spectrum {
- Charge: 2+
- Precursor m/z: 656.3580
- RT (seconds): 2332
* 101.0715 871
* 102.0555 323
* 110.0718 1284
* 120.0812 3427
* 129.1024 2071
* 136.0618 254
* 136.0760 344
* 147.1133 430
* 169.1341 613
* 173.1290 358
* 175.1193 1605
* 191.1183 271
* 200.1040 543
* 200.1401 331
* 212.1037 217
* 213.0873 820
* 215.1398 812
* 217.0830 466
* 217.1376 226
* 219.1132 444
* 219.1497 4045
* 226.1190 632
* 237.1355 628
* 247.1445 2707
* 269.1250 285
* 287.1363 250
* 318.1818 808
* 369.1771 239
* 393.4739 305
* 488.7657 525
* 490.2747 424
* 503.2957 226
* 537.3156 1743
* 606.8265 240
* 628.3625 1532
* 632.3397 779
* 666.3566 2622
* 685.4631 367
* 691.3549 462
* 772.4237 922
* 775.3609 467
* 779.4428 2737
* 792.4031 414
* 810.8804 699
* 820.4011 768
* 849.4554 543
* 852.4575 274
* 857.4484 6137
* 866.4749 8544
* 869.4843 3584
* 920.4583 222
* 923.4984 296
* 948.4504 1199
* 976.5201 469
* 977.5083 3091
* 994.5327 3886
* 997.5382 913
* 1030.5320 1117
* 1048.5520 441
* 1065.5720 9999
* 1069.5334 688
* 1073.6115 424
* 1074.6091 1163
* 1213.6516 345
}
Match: VFAQSIESFKR [99%]
Modified residues: none
Precursor mass error: +2.4 ppm
Intensity explained: 61%
Residues whose order the peaks leave open: S8-K10
Fragment ions: 175.1193 (y1); 537.3156 (y4); 666.3566 (y5); 779.4428 (y6); 866.4749 (y7); 994.5327 (y8); 1065.5720 (y9); 606.8265 (y10++); 247.1445 (b2); 318.1818 (b3); 849.4554 (y7-NH3); 976.5201 (y8-H2O); 977.5083 (y8-NH3); 488.7657 (y8-H2O++); 1048.5520 (y9-NH3); 219.1497 (a2); 191.1183 (internal FA-CO); 200.1040 (internal AQ); 217.0830 (internal ES); 219.1132 (internal FA); 269.1250 (internal AQS-H2O); 287.1363 (internal AQS); 101.0715 (imm. Q); 102.0555 (imm. E); 120.0812 (imm. F)

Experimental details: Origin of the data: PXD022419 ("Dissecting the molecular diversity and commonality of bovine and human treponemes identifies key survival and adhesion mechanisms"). Proteins were cut into peptides with trypsin. Acquired on Q Exactive.